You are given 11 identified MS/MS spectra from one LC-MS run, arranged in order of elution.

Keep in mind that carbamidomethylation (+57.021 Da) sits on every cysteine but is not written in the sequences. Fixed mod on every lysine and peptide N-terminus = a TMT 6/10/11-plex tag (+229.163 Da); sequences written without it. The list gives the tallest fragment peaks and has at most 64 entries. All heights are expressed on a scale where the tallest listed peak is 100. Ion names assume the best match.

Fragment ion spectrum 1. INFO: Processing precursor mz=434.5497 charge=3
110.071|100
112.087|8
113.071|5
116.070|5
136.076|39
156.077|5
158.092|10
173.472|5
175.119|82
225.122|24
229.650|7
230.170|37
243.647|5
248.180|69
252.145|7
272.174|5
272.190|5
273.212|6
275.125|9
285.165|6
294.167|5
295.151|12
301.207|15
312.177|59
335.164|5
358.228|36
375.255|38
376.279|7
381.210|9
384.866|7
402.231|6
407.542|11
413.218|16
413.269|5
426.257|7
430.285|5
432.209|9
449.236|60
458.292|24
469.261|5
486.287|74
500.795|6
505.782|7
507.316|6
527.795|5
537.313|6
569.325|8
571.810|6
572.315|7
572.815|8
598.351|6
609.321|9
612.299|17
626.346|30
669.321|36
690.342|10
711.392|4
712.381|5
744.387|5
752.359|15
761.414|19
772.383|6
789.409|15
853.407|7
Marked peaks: 175.119 y1+; 312.177 y2+; 449.236 y3+; 225.122 y3++; 612.299 y4+; 669.321 y5+; 335.164 y5++; 301.207 b1+; 358.228 b2+; 486.287 b3+; 690.342 b5+; 853.407 b6+; 158.092 y1-NH3+; 294.167 y2-H2O+; 295.151 y2-NH3+; 432.209 y3-NH3+; 752.359 y6-CH4SO+; 469.261 b3-NH3+; 569.325 b4-CH4SO+; 626.346 b5-CH4SO+; 789.409 b6-CH4SO+; 273.212 a1+; 458.292 a3+; 413.218 prec-CH4SO+++; 275.125 int(HH); 110.071 Imm-H; 112.087 Imm-R-NH3; 136.076 Imm-Y; 230.170 whole tag
Peptide call: AGQM(+15.99)GYHHR (confidence 0.99)
From protein: Large ribosomal subunit protein uL3 (CTHT_0004490, G0RXW1)
Neutral mass: 1300.627 Da

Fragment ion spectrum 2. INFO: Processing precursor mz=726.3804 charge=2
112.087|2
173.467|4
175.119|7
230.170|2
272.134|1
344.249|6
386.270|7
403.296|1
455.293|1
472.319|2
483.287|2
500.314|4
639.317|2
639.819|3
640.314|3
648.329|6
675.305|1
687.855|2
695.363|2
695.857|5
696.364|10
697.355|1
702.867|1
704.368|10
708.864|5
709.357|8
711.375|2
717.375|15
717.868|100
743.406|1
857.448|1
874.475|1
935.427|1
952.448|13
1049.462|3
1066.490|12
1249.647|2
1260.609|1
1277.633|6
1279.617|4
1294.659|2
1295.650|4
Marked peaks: 175.119 y1+; 952.448 y8+; 1066.490 y9+; 386.270 b1+; 500.314 b2+; 874.475 b5+; 1277.633 b9+; 272.134 y2-NH3+; 675.305 y6-NH3+; 935.427 y8-NH3+; 1049.462 y9-NH3+; 483.287 b2-NH3+; 743.406 b4-NH3+; 857.448 b5-NH3+; 1260.609 b9-NH3+; 472.319 a2+; 1249.647 a9+; 717.375 prec-H2O++; 717.868 prec-NH3++; 112.087 Imm-R-NH3; 230.170 whole tag
Peptide call: RNPYNTTSNR (confidence 0.90)
From protein: Ribosomal protein l34-like protein (CTHT_0071430, G0SFN0)
Neutral mass: 1450.746 Da

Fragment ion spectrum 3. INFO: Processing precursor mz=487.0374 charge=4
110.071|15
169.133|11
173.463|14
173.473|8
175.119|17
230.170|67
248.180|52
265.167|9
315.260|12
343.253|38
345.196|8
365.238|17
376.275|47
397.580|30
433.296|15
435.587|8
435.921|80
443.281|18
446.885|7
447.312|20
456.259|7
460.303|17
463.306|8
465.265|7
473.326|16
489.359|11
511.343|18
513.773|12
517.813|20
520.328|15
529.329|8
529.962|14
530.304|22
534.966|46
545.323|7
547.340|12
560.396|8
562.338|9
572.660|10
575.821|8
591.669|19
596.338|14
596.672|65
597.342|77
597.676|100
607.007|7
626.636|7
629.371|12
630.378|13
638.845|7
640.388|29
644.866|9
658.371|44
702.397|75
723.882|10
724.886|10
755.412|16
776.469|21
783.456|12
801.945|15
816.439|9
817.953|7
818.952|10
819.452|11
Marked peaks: 376.275 y1+; 433.296 y2+; 562.338 y3+; 460.303 y4++; 517.813 y5++; 397.580 y6+++; 435.921 y7+++; 801.945 y10++; 534.966 y10+++; 343.253 b1+; 511.343 b3+; 640.388 b4+; 755.412 b5+; 456.259 b6++; 513.773 b7++; 644.866 y7-NH3++; 315.260 a1+; 230.170 whole tag
Peptide call: LPAEDRDKEGK (confidence 0.99)
From protein: Elongation factor 2 (CTHT_0033570, G0S5T7)
Neutral mass: 1944.120 Da

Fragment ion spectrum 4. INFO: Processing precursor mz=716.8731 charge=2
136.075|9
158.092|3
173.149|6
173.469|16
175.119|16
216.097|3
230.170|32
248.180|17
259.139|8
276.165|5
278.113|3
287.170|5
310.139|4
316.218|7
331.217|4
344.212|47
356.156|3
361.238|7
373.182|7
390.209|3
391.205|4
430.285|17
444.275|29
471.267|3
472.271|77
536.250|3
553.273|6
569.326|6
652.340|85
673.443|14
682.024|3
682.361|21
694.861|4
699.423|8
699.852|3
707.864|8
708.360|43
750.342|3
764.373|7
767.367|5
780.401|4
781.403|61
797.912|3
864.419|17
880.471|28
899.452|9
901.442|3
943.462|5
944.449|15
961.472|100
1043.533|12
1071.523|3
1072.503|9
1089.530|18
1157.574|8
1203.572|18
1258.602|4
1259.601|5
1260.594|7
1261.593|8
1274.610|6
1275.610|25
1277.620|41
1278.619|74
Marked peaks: 175.119 y1+; 276.165 y2+; 390.209 y3+; 553.273 y4+; 652.340 y5+; 767.367 y6+; 864.419 y7+; 961.472 y8+; 1089.530 y9+; 344.212 b1+; 472.271 b2+; 569.326 b3+; 781.403 b5+; 880.471 b6+; 1043.533 b7+; 1157.574 b8+; 158.092 y1-NH3+; 259.139 y2-NH3+; 373.182 y3-NH3+; 536.250 y4-NH3+; 750.342 y6-NH3+; 943.462 y8-H2O+; 944.449 y8-NH3+; 1071.523 y9-H2O+; 1072.503 y9-NH3+; 764.373 b5-NH3+; 316.218 a1+; 444.275 a2+; 707.864 prec-H2O++; 708.360 prec-NH3++; 216.097 int(NT); 278.113 int(YN); 310.139 int(PPD); 136.075 Imm-Y; 230.170 whole tag
Peptide call: NQPPDVYNTR (confidence 0.99)
From protein: Putative FAD binding protein (CTHT_0003860, G0RZR1)
Neutral mass: 1431.732 Da

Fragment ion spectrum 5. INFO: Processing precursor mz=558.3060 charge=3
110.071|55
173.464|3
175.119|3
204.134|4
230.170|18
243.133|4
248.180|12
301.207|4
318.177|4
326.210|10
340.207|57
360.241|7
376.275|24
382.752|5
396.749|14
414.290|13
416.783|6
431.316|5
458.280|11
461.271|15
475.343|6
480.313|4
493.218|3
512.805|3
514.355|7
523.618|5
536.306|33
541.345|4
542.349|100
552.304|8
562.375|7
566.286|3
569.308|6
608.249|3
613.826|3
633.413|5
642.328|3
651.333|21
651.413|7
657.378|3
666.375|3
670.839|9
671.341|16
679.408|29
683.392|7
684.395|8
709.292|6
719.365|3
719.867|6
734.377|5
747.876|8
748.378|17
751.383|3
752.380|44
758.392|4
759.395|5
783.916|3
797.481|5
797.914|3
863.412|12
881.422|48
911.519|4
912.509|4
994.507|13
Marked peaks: 376.275 y1+; 536.306 y2+; 651.333 y3+; 752.380 y4+; 881.422 y5+; 994.507 y6+; 566.286 y7++; 301.207 b1+; 414.290 b2+; 542.349 b3+; 679.408 b4+; 340.207 b4++; 396.749 b5++; 461.271 b6++; 569.308 b8++; 734.377 y4-H2O+; 863.412 y5-H2O+; 514.355 a3+; 651.413 a4+; 552.304 prec-H2O+++; 243.133 int(LE); 110.071 Imm-H; 230.170 whole tag
Peptide call: ALQHLETDCK (confidence 0.99)
From protein: N-terminal acetyltransferase-like protein (CTHT_0031530, G0S4M4)
Neutral mass: 1671.896 Da

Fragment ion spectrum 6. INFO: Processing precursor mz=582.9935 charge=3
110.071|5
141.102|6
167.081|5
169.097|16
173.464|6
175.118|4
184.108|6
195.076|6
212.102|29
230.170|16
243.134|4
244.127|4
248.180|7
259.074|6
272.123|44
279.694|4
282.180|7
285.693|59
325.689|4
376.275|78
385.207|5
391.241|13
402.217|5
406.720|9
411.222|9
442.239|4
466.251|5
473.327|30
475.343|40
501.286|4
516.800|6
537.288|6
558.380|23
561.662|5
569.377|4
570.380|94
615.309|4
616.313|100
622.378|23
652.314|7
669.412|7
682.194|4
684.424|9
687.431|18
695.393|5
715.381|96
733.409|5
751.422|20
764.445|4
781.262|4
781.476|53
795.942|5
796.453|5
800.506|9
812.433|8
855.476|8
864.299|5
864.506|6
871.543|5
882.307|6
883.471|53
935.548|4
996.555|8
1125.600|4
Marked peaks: 376.275 y1+; 475.343 y2+; 622.378 y3+; 751.422 y4+; 864.506 y5+; 935.548 y6+; 516.800 y7++; 402.217 b2+; 501.286 b3+; 616.313 b4+; 715.381 b5+; 812.433 b6+; 883.471 b7+; 996.555 b8+; 1125.600 b9+; 558.380 y3-CH4SO+; 733.409 y4-H2O+; 800.506 y5-CH4SO+; 871.543 y6-CH4SO+; 855.476 a7+; 561.662 prec-CH4SO+++; 141.102 int(PA-CO); 169.097 int(PA); 243.134 int(LE); 282.180 int(PAL); 411.222 int(VDVP); 230.170 whole tag
Peptide call: GDVDVPALEM(+15.99)VK (confidence 0.99)
From protein: 5-methyltetrahydropteroyltriglutamate--homocysteine S-methyltransferase (CTHT_0023250, G0S4R4)
Neutral mass: 1745.959 Da

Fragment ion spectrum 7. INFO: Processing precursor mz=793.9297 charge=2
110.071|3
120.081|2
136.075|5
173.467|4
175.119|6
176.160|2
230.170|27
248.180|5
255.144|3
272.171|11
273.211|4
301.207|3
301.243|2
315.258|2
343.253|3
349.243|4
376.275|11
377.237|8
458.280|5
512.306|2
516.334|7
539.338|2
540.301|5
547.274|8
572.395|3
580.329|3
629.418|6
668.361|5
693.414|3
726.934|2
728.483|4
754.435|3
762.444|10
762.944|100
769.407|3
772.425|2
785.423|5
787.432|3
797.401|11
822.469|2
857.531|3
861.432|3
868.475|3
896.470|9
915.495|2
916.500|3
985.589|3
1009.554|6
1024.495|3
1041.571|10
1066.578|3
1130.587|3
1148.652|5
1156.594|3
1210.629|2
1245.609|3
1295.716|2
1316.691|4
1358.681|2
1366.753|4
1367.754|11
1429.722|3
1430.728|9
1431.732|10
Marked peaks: 175.119 y1+; 272.171 y2+; 343.253 b1+; 458.280 b2+; 915.495 b6+; 255.144 y2-NH3+; 315.258 a1+; 785.423 prec-NH3++; 230.170 whole tag
Peptide call: LDQLSELTGEPR (confidence 0.90)
From protein: Putative vesicle transport V-snare protein (CTHT_0060490, G0SF19)
Neutral mass: 1585.845 Da

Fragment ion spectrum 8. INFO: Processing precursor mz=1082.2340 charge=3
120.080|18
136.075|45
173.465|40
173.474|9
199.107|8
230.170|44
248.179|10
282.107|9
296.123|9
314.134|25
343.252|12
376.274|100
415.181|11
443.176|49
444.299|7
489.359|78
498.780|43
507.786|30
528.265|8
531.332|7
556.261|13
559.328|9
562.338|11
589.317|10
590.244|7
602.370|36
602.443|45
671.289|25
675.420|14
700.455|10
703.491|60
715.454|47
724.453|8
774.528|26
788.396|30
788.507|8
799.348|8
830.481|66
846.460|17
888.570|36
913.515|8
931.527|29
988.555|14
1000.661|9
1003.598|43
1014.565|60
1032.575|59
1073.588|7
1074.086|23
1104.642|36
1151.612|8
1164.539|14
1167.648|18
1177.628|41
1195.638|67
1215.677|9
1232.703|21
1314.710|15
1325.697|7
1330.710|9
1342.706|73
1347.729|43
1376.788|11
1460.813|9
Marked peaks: 376.274 y1+; 489.359 y2+; 602.443 y3+; 703.491 y4+; 774.528 y5+; 888.570 y6+; 1003.598 y7+; 1104.642 y8+; 1232.703 y9+; 1347.729 y10+; 1460.813 y11+; 343.252 b1+; 444.299 b2+; 531.332 b3+; 602.370 b4+; 715.454 b5+; 830.481 b6+; 931.527 b7+; 1032.575 b8+; 1195.638 b9+; 1342.706 b10+; 1215.677 y9-NH3+; 1330.710 y10-NH3+; 913.515 b7-H2O+; 1014.565 b8-H2O+; 1177.628 b9-H2O+; 1167.648 a9+; 1314.710 a10+; 199.107 int(PT); 296.123 int(PTD-H2O); 314.134 int(PTD); 443.176 int(PTDE); 556.261 int(PTDEI); 671.289 int(PTDEID); 120.080 Imm-F; 136.075 Imm-Y; 230.170 whole tag
Peptide call: LTSAIDTTYFPTDEIDQTDNATLLK (confidence 0.99)
From protein: non-specific serine/threonine protein kinase (CTHT_0034970, G0S6N1)
Neutral mass: 3243.680 Da

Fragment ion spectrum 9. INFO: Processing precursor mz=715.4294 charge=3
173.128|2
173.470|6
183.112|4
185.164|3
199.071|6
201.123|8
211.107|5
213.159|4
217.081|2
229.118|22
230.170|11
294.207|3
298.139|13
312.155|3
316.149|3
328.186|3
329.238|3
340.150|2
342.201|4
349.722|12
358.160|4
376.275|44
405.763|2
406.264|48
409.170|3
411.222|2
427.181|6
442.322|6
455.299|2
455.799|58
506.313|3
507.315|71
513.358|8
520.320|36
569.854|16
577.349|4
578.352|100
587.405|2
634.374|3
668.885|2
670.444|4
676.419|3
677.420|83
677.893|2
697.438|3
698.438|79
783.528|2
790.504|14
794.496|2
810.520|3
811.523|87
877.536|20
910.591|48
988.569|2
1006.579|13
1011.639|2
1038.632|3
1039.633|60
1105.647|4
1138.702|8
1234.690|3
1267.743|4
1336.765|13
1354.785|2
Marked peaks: 376.275 y1+; 507.315 y2+; 578.352 y3+; 677.420 y4+; 790.504 y5+; 877.536 y6+; 1006.579 y7+; 1105.647 y8+; 1234.690 y9+; 329.238 b1+; 442.322 b2+; 513.358 b3+; 698.438 b5+; 811.523 b6+; 910.591 b7+; 1039.633 b8+; 1138.702 b9+; 1267.743 b10+; 1354.785 b11+; 988.569 y7-H2O+; 794.496 b6-NH3+; 1336.765 b11-H2O+; 670.444 a5+; 783.528 a6+; 1011.639 a8+; 173.128 int(SL-CO); 183.112 int(SL-H2O); 185.164 int(LV-CO); 199.071 int(ES-H2O); 201.123 int(SL); 211.107 int(VE-H2O); 213.159 int(LV); 217.081 int(ES); 229.118 int(VE); 298.139 int(VES-H2O); 316.149 int(VES); 328.186 int(VEV); 340.150 int(EVE-H2O); 342.201 int(LVE); 358.160 int(EVE); 230.170 whole tag
Peptide call: VIAGQLVEVESLVAMK (confidence 0.99)
From protein: NADH-ubiquinone oxidoreductase 78 kDa subunit, mitochondrial (CTHT_0005960, G0RYA1)
Neutral mass: 2143.266 Da

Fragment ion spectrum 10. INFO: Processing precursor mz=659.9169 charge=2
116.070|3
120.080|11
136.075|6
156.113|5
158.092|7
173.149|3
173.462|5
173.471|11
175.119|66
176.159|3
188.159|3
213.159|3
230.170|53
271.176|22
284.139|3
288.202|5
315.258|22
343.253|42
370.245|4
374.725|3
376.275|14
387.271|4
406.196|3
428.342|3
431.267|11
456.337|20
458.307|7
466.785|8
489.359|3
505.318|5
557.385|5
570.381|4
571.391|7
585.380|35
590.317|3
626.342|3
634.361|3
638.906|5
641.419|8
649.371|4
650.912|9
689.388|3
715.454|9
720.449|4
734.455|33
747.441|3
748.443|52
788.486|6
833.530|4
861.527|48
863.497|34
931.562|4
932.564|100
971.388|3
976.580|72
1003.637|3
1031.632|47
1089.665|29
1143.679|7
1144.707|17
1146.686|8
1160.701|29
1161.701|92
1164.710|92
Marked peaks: 175.119 y1+; 288.202 y2+; 387.271 y3+; 458.307 y4+; 571.391 y5+; 734.455 y6+; 863.497 y7+; 976.580 y8+; 343.253 b1+; 456.337 b2+; 585.380 b3+; 748.443 b4+; 861.527 b5+; 932.564 b6+; 1031.632 b7+; 1144.707 b8+; 158.092 y1-NH3+; 271.176 y2-NH3+; 370.245 y3-NH3+; 315.258 a1+; 428.342 a2+; 557.385 a3+; 720.449 a4+; 833.530 a5+; 1003.637 a7+; 650.912 prec-H2O++; 213.159 int(VL); 406.196 int(LEY); 136.075 Imm-Y; 230.170 whole tag
Peptide call: LLEYLAVLR (confidence 0.99)
From protein: Lon protease homolog 2, peroxisomal (CTHT_0033370, G0S5R7)
Neutral mass: 1317.819 Da

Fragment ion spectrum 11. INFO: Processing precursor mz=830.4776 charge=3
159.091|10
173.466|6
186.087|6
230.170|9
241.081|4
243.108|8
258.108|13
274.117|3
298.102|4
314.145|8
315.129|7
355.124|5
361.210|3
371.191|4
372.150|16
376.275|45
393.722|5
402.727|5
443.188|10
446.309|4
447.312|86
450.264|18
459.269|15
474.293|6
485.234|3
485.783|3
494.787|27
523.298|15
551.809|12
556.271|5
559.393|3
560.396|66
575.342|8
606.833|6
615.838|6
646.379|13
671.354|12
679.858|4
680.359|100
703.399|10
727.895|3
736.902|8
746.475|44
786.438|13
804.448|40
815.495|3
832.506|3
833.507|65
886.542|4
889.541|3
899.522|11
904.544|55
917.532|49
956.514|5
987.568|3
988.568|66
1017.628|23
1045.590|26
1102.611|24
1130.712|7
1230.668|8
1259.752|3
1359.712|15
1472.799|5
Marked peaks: 376.275 y1+; 447.312 y2+; 560.396 y3+; 746.475 y4+; 833.507 y5+; 904.544 y6+; 1017.628 y7+; 1130.712 y8+; 1259.752 y9+; 361.210 b1+; 474.293 b2+; 575.342 b3+; 646.379 b4+; 703.399 b5+; 804.448 b6+; 917.532 b7+; 988.568 b8+; 1045.590 b9+; 1102.611 b10+; 1230.668 b11+; 1359.712 b12+; 1472.799 b13+; 815.495 y5-H2O+; 886.542 y6-H2O+; 786.438 b6-H2O+; 899.522 b7-H2O+; 889.541 a7+; 186.087 int(GQ); 243.108 int(GGQ); 258.108 int(QE); 274.117 int(SW); 314.145 int(AGGQ); 315.129 int(GQE); 371.191 int(QEL); 372.150 int(GGQE); 159.091 Imm-W; 230.170 whole tag
Peptide call: MLTAGTLAGGQELLASWLAK (confidence 0.99)
From protein: Integral membrane protein (CTHT_0071310, G0SFL8)
Neutral mass: 2488.411 Da

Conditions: The sample originates from Thermochaetoides thermophila. The sample: strain: CGMCC 3.17990; material: mycelium; medium: CCM medium; time: 3 days growth; temperature: 30, 50 and 55 °C mixed in one TMT set; fraction: 13. The protease used was trypsin. Mass spectrometer Q Exactive Plus, fragmentation HCD.